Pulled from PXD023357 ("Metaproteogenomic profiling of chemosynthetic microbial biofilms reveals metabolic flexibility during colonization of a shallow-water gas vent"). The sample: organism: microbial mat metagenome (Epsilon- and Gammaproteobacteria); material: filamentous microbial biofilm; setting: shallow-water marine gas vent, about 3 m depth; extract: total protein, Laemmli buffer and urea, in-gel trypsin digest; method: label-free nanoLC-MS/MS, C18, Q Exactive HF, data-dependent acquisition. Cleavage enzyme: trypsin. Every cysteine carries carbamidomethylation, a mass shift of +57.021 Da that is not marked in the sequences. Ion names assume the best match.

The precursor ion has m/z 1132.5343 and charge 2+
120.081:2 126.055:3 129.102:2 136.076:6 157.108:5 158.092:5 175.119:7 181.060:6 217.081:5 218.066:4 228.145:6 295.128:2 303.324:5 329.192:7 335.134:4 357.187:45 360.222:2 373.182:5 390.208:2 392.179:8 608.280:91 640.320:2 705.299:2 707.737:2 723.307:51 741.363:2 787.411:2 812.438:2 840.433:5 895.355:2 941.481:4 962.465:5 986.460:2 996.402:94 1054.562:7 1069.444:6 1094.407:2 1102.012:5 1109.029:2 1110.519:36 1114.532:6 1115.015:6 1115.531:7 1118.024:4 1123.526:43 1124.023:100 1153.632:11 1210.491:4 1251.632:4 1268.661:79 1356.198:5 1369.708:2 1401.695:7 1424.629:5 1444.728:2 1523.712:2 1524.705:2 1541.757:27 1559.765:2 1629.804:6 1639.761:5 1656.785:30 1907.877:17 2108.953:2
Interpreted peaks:
y1 +R: 175.119
y4 +TGG: 390.208
y6 +SM: 608.280
y7 +D: 723.307
y9 +GD: 895.355
y10 +T: 996.402
y12 +VD: 1210.491
y14 +TL: 1424.629
y18: 1907.877
b2 +RA: 228.145
b3 +E: 357.187
b5 +PW: 640.320
b6 +T: 741.363
b7 +V: 840.433
b8 +T: 941.481
b9 +L: 1054.562
b10 +V: 1153.632
b11 +D: 1268.661
b12 +T: 1369.708
b14 +GD: 1541.757
b15 +D: 1656.785
y1-H2O: 157.108
y1-NH3: 158.092
y4-NH3: 373.182
y7-H2O: 705.299
y11-NH3: 1094.407
b11-NH3: 1251.632
b15-NH3: 1639.761
a3: 329.192
a7: 812.438
prec-H2O^2: 1123.526
prec-NH3^2: 1124.023
DT internal: 217.081
Proposed sequence: RAEPWTVTLVDTGDDSMTGGR
Conf.: secure
Other contenders: none close
Precursor mass error: +0.1 ppm
Matched intensity: 82%
Bonds covered: 14 of 20
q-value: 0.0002
Measured neutral mass: 2263.054 Da
Stretches of unproven order: R1-A2, P4-W5, G13-D14, S16-M17, T18-G20